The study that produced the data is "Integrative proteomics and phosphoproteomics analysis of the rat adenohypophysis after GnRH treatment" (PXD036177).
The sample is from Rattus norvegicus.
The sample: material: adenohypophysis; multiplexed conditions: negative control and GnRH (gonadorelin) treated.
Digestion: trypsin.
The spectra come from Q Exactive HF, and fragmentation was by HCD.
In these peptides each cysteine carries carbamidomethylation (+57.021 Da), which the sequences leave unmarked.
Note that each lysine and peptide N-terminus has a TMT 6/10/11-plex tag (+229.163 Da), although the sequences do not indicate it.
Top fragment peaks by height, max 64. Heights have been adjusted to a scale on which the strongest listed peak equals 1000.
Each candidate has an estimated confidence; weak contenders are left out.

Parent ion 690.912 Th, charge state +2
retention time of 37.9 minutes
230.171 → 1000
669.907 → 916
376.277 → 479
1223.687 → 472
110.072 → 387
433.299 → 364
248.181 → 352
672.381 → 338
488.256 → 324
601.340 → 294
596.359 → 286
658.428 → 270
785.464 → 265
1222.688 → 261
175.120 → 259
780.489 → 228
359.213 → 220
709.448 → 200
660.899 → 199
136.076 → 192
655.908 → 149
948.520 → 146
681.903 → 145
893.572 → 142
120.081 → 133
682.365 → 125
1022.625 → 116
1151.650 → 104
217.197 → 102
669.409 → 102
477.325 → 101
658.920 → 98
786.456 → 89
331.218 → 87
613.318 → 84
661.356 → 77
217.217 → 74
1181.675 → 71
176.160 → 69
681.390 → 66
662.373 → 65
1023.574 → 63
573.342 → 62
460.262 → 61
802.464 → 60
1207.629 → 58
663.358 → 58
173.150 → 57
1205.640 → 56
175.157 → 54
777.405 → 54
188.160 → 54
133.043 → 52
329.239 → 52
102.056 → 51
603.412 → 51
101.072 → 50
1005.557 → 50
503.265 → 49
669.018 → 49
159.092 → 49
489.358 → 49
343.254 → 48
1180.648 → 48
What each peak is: cleaved tag at 230.171; y1 at 376.277; y2 at 433.299; b4 at 672.381; b2 at 488.256; b3 at 601.340; y3 at 596.359; b5 at 785.464; y5 at 780.489; b1 at 359.213; y4 at 709.448; immonium Y at 136.076; b6 at 948.520; prec-H2O++ at 681.903; y6 at 893.572; y7 at 1022.625; a1 at 331.218; a3 at 573.342; a2 at 460.262; immonium E at 102.056; b7 at 1005.557
Suggested sequence: EELALYGK, 0.99
Mods: only the fixed ones
Formula: C58[13C]8H107N11[15N]2O18
Monoisotopic mass: 1379.8066 Da
Intensity explained: 47%
Protein: Telomerase protein component 1 (Tep1, O08653)
Location: 1345-1352
Neutral mass: 1379.809 Da